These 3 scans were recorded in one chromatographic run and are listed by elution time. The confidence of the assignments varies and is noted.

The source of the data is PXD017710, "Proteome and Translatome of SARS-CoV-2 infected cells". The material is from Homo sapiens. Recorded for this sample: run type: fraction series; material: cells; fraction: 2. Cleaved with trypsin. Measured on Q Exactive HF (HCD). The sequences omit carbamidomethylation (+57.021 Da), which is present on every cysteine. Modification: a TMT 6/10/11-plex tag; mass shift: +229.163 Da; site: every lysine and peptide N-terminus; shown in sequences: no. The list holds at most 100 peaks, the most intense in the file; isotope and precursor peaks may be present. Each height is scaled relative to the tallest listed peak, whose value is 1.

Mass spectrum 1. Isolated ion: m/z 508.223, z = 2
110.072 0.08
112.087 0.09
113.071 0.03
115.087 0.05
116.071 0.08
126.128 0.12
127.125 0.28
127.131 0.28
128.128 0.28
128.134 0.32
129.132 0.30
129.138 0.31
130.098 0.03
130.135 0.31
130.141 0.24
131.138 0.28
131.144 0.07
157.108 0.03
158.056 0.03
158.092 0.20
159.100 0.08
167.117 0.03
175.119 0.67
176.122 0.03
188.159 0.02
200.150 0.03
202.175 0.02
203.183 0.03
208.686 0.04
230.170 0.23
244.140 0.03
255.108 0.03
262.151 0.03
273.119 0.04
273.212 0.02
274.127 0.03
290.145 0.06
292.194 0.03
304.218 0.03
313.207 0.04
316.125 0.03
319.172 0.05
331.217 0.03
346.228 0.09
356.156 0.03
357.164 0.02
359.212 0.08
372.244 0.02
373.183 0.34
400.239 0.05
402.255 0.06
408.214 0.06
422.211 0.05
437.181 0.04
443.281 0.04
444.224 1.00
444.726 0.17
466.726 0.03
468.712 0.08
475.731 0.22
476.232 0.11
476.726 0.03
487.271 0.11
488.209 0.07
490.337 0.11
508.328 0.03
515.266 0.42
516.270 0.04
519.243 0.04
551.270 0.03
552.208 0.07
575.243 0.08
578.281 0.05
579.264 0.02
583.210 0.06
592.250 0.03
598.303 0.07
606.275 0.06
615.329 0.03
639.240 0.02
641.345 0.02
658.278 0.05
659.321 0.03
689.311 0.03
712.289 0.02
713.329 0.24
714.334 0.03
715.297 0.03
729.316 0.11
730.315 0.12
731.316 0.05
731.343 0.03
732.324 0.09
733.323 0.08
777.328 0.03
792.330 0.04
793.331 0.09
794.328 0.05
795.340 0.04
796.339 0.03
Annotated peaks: nothing assigned
Suggested sequence: no reliable match

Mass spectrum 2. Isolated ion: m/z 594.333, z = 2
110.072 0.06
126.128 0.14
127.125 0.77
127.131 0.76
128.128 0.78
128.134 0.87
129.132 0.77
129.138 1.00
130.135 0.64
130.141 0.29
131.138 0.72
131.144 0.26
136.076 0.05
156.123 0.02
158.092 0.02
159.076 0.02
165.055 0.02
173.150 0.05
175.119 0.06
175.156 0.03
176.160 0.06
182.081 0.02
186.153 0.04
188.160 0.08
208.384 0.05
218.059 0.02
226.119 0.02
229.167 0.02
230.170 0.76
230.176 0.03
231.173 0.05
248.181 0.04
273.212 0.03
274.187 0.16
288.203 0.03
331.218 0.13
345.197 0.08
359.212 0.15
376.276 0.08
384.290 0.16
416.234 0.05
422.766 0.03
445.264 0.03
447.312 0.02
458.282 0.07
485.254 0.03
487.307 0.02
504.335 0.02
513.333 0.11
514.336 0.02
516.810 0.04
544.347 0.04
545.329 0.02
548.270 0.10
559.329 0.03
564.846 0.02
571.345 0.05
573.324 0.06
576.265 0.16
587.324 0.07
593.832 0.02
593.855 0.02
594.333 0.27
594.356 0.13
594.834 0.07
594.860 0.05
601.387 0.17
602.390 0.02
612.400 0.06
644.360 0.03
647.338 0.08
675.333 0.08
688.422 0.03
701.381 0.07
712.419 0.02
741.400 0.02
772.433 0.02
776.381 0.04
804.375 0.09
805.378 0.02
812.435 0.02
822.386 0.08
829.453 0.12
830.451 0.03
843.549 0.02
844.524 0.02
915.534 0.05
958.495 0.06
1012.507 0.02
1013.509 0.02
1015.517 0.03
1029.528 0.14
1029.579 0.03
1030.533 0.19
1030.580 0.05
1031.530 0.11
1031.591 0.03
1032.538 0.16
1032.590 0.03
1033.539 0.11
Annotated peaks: nothing assigned
Suggested sequence: no confident match

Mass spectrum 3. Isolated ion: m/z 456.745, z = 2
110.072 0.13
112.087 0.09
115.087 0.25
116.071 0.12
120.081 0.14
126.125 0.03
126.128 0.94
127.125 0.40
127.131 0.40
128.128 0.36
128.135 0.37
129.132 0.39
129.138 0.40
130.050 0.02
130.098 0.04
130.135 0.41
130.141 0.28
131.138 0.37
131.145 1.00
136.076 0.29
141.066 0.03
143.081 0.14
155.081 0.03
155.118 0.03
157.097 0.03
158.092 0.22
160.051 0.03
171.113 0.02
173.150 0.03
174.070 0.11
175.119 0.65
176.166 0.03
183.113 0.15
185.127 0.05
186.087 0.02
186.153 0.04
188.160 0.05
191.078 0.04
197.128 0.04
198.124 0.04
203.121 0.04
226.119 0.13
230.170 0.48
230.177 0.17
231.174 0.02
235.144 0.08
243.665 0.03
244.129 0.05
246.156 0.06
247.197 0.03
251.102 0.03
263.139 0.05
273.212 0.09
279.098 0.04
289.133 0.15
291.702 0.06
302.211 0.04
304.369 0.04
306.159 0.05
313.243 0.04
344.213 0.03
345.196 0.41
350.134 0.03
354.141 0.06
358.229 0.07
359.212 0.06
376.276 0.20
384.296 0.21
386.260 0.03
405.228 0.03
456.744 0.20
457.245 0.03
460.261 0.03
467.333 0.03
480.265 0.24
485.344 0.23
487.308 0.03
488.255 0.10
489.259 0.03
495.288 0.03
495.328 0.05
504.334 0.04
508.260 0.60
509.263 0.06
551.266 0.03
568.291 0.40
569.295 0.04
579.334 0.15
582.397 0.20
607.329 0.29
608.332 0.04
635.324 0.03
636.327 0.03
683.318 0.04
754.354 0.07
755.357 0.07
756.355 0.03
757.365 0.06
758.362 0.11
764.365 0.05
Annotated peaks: nothing assigned
Suggested sequence: unknown